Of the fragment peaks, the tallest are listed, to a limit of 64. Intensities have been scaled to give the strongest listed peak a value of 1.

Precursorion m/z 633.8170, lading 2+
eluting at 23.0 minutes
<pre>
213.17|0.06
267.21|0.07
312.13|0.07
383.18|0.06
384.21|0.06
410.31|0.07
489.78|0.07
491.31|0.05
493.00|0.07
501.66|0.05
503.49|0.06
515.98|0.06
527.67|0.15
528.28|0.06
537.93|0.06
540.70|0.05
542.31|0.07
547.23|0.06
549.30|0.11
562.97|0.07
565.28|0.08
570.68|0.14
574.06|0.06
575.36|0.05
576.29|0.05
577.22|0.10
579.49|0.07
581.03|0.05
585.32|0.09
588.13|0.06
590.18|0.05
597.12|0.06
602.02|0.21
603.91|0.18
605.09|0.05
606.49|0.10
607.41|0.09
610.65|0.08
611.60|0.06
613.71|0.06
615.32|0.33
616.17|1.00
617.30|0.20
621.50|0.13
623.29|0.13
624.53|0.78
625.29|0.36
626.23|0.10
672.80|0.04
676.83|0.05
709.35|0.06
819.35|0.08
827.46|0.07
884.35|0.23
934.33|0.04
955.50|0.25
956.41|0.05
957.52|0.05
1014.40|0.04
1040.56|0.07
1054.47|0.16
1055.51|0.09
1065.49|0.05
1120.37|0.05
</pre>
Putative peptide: VLVAGDTM[Dioxidation]DSVK (good)
PTMs: dioxidation on M8 | Theoretical neutral mass: 1265.6173 Da | Bond coverage: 7 of 11 | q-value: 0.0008 | Protein: AP-2 complex subunit alpha-2 (AP2A2, O94973) | Residues: 154-165 | Measured neutral mass: 1265.619 Da
Annotated peaks: b2 = 213.17 | b3 = 312.13 | b4 = 383.18 | y10^2+ = 527.67 | precursor-H2O^2+ = 624.53 | b8 = 819.35 | y7 = 827.46 | y8 = 884.35 | b9 = 934.33 | y9 = 955.50 | y9 iso1 = 956.41 | y10 = 1054.47 | y10 iso1 = 1055.51 | b11 = 1120.37

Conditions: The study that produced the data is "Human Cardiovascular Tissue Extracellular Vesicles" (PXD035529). The sample: organism: Homo sapiens; material: carotid artery tissue extracellular vesicles. Digestion of the proteins employed trypsin. Fragment spectra were generated by CID and measured on Orbitrap Fusion Lumos. The fragment scans are low resolution (about ±0.5 m/z).